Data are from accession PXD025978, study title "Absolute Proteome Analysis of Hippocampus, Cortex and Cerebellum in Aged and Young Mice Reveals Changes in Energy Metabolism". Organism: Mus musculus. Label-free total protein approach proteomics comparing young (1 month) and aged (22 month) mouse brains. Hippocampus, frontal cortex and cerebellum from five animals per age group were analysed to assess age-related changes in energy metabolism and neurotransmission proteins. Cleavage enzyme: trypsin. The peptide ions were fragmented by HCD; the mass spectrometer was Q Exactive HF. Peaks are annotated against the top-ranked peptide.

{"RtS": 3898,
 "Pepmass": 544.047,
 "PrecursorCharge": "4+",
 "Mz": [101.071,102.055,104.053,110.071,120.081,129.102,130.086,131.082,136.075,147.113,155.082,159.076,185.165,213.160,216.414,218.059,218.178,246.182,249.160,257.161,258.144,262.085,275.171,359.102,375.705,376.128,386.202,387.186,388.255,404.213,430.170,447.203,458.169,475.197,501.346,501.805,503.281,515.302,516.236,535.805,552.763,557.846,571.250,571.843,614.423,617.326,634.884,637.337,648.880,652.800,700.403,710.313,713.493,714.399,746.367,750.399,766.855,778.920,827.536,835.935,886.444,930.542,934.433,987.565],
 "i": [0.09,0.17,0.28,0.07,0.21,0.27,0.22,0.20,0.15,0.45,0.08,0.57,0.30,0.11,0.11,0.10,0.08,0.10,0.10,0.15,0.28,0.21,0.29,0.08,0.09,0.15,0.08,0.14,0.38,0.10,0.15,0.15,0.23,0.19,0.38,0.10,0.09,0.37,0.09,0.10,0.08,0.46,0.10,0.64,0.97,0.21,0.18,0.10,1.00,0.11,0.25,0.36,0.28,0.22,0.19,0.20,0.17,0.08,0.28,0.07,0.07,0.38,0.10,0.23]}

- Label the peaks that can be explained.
  147.113 y1 +K, 404.213 y3 +QE, 503.281 y4 +V, 617.326 y5 +N, 746.367 y6 +E, 934.433 y8 +GM, 515.302 b9²⁺, 571.843 b10²⁺ +L, 648.880 b12²⁺ +PG, 714.399 b13²⁺ +M, 778.920 b14²⁺ +E, 835.935 b15²⁺ +N, 129.102 y1-H2O, 130.086 y1-NH3, 258.144 y2-H2O, 386.202 y3-H2O, 387.186 y3-NH3, 101.071 a1, 102.055 imm. E, 104.053 imm. M, 120.081 imm. F

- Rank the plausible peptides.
  QLFRRVASALPGMENVQEK [fairly high, 90%]

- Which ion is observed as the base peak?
  You are looking at b12²⁺ at m/z 648.880, which corresponds to the first 12 residues (QLFRRVASALPG), charge 2+.